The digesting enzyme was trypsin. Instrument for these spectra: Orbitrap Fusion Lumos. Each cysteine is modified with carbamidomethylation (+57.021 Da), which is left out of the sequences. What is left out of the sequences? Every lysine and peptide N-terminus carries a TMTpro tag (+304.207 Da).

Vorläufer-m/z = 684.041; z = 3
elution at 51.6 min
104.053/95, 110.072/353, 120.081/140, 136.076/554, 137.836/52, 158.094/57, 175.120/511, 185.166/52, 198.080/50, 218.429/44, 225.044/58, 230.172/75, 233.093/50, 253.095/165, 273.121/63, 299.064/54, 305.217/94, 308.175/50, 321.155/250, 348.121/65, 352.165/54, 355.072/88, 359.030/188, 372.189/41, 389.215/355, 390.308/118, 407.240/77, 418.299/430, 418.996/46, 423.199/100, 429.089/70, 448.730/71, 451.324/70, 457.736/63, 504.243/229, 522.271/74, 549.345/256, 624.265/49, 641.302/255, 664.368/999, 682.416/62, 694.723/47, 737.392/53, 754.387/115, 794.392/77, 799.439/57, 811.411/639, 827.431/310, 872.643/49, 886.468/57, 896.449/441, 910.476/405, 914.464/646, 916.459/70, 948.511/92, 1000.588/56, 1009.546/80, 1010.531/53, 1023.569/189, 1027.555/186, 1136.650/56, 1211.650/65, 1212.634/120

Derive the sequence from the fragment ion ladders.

With a charge of 3+, the precursor at m/z 684.041 amounts to 2049.101 Da as a neutral molecule.

y series from the C-terminal end, starting value H2O + H+ (19.018):
y1 175.120: +156.102 = R
y3 389.215: +214.095 = a gap that fits D + V (order open)
y4 504.243: +115.028 = D
y5 641.302: +137.059 = H
y6 754.387: +113.085 = L/I
y7 811.411: +57.024 = G
y8 910.476: +99.065 = V
y9 1023.569: +113.093 = L/I
y10 1136.650: +113.081 = L/I
MH+ - last y ion: 913.46 = residues left unassigned

From the N-terminus, the b series, with one proton (1.007) as its origin:
b1 418.299: +417.292 = L/I with the terminal +304.21
b2 549.345: +131.046 = M
b3 664.368: +115.023 = D
b4 827.431: +163.063 = Y
b5 914.464: +87.033 = S
b6 1027.555: +113.091 = L/I

Putting the steps together: LMDYSLLVGLHD<214.095>R. This is not a full sequence. I and L are not distinguished.

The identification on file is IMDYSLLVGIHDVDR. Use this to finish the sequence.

Gap 214.095 -> VD (214.095)
Calculated mass 2049.089 Da; observed 2049.101 Da.

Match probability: 0.99
Fragment annotation: b3 664.368, b5 914.464, y7 811.411, imm Y 136.076, y1 175.120, b5-H2O 896.449, b1 418.299, y8 910.476, y3 389.215, imm H 110.072, b4 827.431, b2 549.345, y5 641.302, y5^2 321.155, y4 504.243, y9 1023.569, b6 1027.555, internal-HD 253.095, a1 390.308, y6 754.387, internal-GIHD 423.199, imm M 104.053, cleaved tag 305.217, b6-H2O 1009.546, internal-VGIH 407.240, y7-NH3 794.392, y2-NH3 273.121, a5 886.468, y1-NH3 158.094, a4 799.439, y10 1136.650, internal-HDV 352.165, internal-GIH 308.175, y3-NH3 372.189